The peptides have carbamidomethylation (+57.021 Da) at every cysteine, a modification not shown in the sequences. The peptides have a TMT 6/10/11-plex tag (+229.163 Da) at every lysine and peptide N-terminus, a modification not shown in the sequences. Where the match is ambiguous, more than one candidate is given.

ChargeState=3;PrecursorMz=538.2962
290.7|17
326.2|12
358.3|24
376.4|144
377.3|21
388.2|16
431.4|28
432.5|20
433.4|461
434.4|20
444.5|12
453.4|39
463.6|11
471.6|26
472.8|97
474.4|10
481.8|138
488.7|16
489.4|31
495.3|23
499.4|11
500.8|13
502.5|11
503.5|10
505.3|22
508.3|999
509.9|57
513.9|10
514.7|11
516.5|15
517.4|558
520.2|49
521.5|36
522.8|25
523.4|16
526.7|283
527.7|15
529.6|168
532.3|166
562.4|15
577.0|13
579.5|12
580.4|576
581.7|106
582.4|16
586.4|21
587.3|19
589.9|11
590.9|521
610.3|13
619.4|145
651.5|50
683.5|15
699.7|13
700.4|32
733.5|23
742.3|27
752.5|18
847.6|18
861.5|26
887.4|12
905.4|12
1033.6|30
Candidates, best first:
* N[+0.9840]GPSFQTAFGK (0.95)
Molecular formula: C68[13C]8H115N15[15N]2O21 | Explained intensity: 77% | Bonds covered: 7 of 10 | From protein: Intermembrane lipid transfer protein VPS13C (VPS13C, Q709C8) | Residues the ladder does not order: N1-S4
Peak labels:
  376.4 y1
  377.3 y1 isotope
  431.4 b6^2
  433.4 y2
  434.4 y2 isotope
  472.8 b7-H2O^2
  481.8 b7^2
  505.3 y7-H2O^2
  508.3 b8-H2O^2
  517.4 b8^2
  532.3 precursor-H2O^3
  580.4 y3
  581.7 b9-H2O^2
  586.4 b4
  590.9 b9^2
  619.4 b10^2
  651.5 y4
  733.5 b5
  861.5 b6
  1033.6 b8

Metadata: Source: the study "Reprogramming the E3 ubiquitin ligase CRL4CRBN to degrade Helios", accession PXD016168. This sample is of Homo sapiens origin. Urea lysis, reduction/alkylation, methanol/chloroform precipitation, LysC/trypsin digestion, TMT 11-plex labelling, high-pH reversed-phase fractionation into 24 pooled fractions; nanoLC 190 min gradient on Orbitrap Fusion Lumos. Recorded for this sample: run type: fraction series; strain: Jurkat; material: cells; health: T-cell acute lymphoblastic leukemia cell line; time: 4 hours; tmt channels: vehicle (DMSO) x3, ALV1 1 µM, ALV2 1 µM; fraction: 10. enzyme=trypsin. The peptide ions were fragmented by CID; the mass spectrometer was Orbitrap Fusion Lumos. Fragment masses are of low resolution, good to about 0.5 m/z.